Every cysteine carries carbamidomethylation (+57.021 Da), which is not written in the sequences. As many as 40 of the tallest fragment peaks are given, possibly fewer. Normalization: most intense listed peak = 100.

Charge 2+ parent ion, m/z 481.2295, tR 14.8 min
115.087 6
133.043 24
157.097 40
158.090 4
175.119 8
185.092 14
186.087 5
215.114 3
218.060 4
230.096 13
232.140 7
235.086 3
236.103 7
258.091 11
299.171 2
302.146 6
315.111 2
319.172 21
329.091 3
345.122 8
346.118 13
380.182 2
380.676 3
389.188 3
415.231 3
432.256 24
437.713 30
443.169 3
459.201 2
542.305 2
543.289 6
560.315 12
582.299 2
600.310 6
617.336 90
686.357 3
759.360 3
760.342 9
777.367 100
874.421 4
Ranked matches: {"SPCGQLSGR": 0.99}
Mods: only the fixed ones
Explained intensity: 95%
Neutral mass: 960.444 Da
Identified fragments:
175.12: y1
232.14: y2
319.17: y3
432.26: y4
560.32: y5
617.34: y6
777.37: y7
389.19: y7++
874.42: y8
437.71: y8++
185.09: b2
345.12: b3
158.09: y1-NH3
215.11: y2-NH3
302.15: y3-NH3
415.23: y4-NH3
542.31: y5-H2O
543.29: y5-NH3
600.31: y6-NH3
759.36: y7-H2O
760.34: y7-NH3
380.18: y7-H2O++
380.68: y7-NH3++
157.10: a2
186.09: int GQ
218.06: int CG
230.10: int PC-CO
258.09: int PC
299.17: int GQL
315.11: int PCG
346.12: int CGQ
443.17: int PCGQ
459.20: int CGQL
133.04: imm(C(cam))

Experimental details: Sample details: run type: standard. Spectra were acquired by HCD fragmentation. The peptides are synthetic standards.